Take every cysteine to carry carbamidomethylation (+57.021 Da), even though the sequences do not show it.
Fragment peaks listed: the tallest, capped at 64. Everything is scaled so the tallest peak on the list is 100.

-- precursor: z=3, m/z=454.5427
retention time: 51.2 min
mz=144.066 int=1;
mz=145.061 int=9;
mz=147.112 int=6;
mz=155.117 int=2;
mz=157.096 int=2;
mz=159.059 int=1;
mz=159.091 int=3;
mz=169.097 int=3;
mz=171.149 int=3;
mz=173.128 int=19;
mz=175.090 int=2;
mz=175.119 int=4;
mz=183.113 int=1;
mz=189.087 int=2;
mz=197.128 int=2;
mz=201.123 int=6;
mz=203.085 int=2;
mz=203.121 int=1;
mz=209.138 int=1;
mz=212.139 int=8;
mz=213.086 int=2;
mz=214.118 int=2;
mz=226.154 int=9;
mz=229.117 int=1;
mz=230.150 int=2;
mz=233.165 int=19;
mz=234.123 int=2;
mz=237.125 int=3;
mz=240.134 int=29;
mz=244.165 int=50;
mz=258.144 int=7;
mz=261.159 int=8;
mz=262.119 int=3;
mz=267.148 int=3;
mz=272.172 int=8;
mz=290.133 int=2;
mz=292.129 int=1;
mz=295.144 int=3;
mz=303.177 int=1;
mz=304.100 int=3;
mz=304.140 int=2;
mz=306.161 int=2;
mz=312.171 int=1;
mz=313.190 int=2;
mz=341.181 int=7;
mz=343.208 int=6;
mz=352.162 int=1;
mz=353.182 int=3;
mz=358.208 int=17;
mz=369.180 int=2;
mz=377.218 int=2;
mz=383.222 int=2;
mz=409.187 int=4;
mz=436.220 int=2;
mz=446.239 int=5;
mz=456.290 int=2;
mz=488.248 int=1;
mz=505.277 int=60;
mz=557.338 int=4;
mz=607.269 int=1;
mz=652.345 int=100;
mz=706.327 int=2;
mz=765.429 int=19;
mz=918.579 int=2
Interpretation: MWGVAEFHCPK
How sure: highly likely
Alternative assignments: none close
Modifications: only the fixed ones | Elemental formula: C62H88N16O15S2 | Calculated monoisotopic mass: 1360.6056 Da | Share of listed intensity explained: 16% | Bonds covered: 3 of 10 | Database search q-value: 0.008 | Protein's organism: Bos taurus | Residues the ladder does not order: M1-A5, E6-C9
Peak labels:
147.112 → y1
244.165 → y2
409.187 → y6(2+)
226.154 → y2-H2O
607.269 → y10-NH3(2+)
290.133 → a2
159.091 → Imm-W
Probable co-eluting peptide: GSLFFNPK/2 at m/z 455.24, with b2 145.061, b3 258.144, y3 358.208, y4 505.277, y5 652.345, y6 765.429

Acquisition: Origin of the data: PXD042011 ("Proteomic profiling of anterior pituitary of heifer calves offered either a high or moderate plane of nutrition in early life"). Species of origin: Bos taurus. Sample conditions: material: anterior pituitary; time: 21 weeks of age. The peptides result from digestion with trypsin. The fragmentation method was HCD, and the measurements were made on Q Exactive HF.